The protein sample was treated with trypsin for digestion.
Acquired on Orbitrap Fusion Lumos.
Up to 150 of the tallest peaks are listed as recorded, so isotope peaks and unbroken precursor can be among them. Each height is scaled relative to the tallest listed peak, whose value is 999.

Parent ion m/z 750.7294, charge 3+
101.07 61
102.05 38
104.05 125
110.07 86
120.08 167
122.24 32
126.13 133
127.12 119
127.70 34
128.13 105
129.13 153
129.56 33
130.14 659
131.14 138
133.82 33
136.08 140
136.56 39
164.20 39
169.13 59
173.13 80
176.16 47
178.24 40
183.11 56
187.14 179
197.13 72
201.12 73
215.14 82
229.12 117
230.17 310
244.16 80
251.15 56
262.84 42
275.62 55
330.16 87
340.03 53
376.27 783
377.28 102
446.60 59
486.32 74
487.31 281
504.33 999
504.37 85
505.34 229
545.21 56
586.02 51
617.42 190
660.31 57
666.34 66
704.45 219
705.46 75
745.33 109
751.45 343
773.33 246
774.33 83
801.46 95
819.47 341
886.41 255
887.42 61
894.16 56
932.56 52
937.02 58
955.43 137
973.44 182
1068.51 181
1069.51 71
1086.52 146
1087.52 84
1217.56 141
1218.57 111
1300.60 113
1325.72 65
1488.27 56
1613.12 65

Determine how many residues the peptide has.
17 residues long.

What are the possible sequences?
LDMFEHISLMTLDSLQK[+229.1629] (confidence 99%)

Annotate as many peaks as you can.
504.33 (y2) | 376.27 (y1) | 130.14 (reporter) | 819.47 (y5) | 230.17 (tag ion) | 487.31 (y2-NH3) | 886.41 (b7) | 773.33 (b6) | 505.34 (y2 13C) | 704.45 (y4) | 617.42 (y3) | 973.44 (b8) | 1068.51 (b9-H2O) | 187.14 (int TL-CO) | 120.08 (imm F) | 129.13 (reporter) | 1086.52 (b9) | 1217.56 (b10) | 131.14 (reporter) | 955.43 (b8-H2O) | 126.13 (reporter) | 104.05 (imm M) | 127.12 (reporter) | 229.12 (b2) | 1300.60 (b11-H2O) | 1218.57 (b10 13C) | 745.33 (a6) | 128.13 (reporter) | 377.28 (y1 13C) | 801.46 (y5-H2O) | 330.16 (int TLD) | 110.07 (imm H) | 1087.52 (b9 13C) | 774.33 (b6 13C) | 215.14 (int TL) | 244.16 (y2-NH3(2+)) | 705.46 (y4 13C) | 486.32 (y2-H2O) | 201.12 (a2) | 197.13 (int TL-H2O) | 1069.51 (b9-H2O 13C) | 887.42 (b7 13C) | 101.07 (imm Q) | 545.21 (int MFEH) | 251.15 (int HI) | 932.56 (y6) | 102.05 (imm E)

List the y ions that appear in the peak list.
y1, y2, y3, y4, y5 and y6.